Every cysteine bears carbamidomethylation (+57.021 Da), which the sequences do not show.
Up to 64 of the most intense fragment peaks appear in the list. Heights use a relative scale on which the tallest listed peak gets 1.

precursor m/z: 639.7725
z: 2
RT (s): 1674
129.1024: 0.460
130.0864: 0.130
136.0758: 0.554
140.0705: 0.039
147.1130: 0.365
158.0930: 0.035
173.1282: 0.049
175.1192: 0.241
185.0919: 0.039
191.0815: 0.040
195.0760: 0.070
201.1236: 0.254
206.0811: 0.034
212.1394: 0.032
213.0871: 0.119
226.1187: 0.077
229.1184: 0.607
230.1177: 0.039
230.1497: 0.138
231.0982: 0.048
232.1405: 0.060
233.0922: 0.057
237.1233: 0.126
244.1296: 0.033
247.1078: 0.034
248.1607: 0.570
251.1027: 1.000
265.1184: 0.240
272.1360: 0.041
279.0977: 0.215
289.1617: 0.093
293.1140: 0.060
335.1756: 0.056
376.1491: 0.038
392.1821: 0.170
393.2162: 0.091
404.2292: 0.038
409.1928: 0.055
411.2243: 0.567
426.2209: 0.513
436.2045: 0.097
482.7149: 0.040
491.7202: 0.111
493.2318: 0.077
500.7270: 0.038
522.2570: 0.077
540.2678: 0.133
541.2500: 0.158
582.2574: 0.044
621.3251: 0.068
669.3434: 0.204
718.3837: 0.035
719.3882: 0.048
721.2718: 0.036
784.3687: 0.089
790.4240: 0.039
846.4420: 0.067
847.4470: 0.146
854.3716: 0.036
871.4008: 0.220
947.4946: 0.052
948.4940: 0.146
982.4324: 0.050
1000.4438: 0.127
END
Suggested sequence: DYESDKDHNR (prob. 0.99)
Theoretical neutral mass: 1277.5273 Da
Precursor mass error: +2.5 ppm
Intensity explained: 45%
Bonds covered: 9 of 9
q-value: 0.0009
Source protein: glutamate formimidoyltransferase (TDE_0296, Q73QZ7)
Location: 38-47
Cleavage: one end was not made by the enzyme
Order not fixed by the main ion series: none
Peak labels:
136.0758: Imm-Y
158.0930: y1-NH3
175.1192: y1
244.1296: DK internal
251.1027: a2
265.1184: YE-CO internal
272.1360: y2-NH3
279.0977: b2
289.1617: y2
293.1140: YE internal
335.1756: y5^2
409.1928: y3-NH3
426.2209: y3
436.2045: y7^2
491.7202: y8-H2O^2
500.7270: y8^2
541.2500: y4
582.2574: y9^2
669.3434: y5
721.2718: b6-NH3
784.3687: y6
854.3716: y7-NH3
871.4008: y7
982.4324: y8-H2O
1000.4438: y8

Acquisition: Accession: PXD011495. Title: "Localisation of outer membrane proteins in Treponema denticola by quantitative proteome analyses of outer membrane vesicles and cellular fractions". Taxonomy: Treponema denticola ATCC 35405. Experimental condition: strain: ATCC 35405. Digestion protease: trypsin. MS instrument: Q Exactive | fragmentation: HCD.